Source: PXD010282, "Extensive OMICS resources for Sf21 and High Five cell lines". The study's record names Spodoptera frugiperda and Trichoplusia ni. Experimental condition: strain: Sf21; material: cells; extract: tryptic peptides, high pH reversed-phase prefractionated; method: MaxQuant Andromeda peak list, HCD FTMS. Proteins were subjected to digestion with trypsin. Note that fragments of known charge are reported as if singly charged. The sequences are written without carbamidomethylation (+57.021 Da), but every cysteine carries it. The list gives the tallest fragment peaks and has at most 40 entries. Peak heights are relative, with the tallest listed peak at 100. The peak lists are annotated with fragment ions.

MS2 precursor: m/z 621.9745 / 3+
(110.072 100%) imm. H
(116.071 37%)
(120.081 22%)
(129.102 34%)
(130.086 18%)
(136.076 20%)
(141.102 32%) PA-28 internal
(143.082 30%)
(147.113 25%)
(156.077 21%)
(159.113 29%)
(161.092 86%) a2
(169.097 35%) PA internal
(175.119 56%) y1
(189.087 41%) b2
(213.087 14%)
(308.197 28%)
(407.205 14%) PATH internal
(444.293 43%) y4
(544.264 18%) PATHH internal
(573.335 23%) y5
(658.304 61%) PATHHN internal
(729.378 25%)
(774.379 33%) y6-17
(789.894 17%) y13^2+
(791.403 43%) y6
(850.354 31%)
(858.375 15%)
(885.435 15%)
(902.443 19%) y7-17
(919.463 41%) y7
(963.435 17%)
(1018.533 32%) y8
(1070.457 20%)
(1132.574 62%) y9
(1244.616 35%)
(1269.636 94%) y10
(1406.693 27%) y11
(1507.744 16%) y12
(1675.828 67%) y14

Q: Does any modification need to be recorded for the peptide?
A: Yes, the following: dioxidation on W11.

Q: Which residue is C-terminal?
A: Arginine, R.

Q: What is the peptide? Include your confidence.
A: TSPATHHNVQW[+31.9898]EGLVR
Estimated confidence: 90%